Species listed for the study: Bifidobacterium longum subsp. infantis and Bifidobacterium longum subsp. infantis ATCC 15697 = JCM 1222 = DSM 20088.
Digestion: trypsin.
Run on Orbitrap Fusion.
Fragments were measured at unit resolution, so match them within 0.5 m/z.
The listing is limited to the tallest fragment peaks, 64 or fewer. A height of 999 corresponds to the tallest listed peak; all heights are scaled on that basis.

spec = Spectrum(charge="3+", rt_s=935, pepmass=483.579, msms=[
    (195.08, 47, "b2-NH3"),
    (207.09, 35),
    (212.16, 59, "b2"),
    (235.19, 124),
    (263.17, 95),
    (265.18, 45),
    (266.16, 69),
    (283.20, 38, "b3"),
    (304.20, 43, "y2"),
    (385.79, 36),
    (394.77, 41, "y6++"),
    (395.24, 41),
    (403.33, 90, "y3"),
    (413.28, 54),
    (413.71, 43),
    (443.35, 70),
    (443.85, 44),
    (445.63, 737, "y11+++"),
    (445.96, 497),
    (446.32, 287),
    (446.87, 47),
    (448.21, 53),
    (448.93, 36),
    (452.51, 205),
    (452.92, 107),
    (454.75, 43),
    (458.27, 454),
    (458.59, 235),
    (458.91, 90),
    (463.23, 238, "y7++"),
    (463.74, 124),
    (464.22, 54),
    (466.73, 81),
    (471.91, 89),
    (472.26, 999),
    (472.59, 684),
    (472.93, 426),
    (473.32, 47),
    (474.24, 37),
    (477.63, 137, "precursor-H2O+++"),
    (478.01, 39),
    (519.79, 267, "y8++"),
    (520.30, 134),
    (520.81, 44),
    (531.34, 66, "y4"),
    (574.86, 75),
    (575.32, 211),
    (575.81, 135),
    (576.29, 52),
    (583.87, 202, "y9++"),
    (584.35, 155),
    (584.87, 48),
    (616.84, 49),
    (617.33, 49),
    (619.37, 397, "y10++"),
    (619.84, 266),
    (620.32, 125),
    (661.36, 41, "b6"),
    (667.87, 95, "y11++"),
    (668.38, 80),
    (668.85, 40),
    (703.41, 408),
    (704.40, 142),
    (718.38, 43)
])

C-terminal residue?
Arginine [R].

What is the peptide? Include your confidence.
NPAQLHQEQVER
Estimated confidence: confident

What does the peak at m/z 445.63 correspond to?
Ion y11+++ is the peak at m/z 445.63: the last 11 residues (PAQLHQEQVER), charge 3+.